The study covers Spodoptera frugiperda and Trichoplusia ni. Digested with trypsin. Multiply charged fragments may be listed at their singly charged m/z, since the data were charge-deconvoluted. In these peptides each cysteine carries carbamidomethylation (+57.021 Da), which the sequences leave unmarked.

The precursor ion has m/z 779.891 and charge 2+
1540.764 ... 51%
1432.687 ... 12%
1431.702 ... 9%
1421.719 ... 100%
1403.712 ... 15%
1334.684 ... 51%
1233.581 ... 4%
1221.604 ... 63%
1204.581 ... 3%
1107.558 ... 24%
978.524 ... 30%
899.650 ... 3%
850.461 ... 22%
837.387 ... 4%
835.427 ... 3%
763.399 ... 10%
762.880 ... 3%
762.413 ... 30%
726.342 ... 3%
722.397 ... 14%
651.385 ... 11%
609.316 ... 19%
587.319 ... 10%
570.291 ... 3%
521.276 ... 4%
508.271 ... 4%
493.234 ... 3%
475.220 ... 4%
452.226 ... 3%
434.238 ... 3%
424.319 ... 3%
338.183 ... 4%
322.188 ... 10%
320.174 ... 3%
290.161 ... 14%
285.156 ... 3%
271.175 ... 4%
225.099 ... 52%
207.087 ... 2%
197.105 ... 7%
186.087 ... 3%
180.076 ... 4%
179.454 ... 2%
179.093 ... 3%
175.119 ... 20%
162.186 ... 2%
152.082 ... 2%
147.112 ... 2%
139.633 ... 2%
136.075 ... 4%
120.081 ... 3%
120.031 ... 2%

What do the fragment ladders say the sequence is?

The 2+ precursor at m/z 779.891 corresponds to a neutral mass of 1557.767 Da.

y series, C-terminal end first, starting from the mass of water plus a proton (19.018):
y1 175.119: +156.101 = R
y2 322.188: +147.069 = F
y3 508.271: +186.083 = W
y4 609.316: +101.045 = T
y5 722.397: +113.081 = L/I
y6 850.461: +128.064 = Q
y7 978.524: +128.063 = Q
y8 1107.558: +129.034 = E
y9 1221.604: +114.046 = N
y10 1334.684: +113.080 = L/I
y11 1421.719: +87.035 = S
Taking the last y ion from MH+ leaves 137.06 = H

Reading from the N-terminal end, the b series starts at a proton (1.007):
b2 225.099: +224.092 = maybe H + S; order not shown
b3 338.183: +113.084 = L/I
b4 452.226: +114.043 = N
b ion 837.387: +385.161 = a gap (residues unknown)

The peptide in the match is HSLNEQQITWFR, at 1557.769 Da by calculation. The mass differences alone cannot distinguish L from I.

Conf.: 0.99
Fragment matches:
mz,ion
120.081,imm. F
175.119,y1
197.105,a2
207.087,b2-H2O
225.099,b2
320.174,b3-H2O
322.188,y2
338.183,b3
452.226,b4
508.271,y3
609.316,y4
722.397,y5
837.387,b7
850.461,y6
978.524,y7
1107.558,y8
1204.581,y9-NH3
1221.604,y9
1334.684,y10
1403.712,y11-H2O
1421.719,y11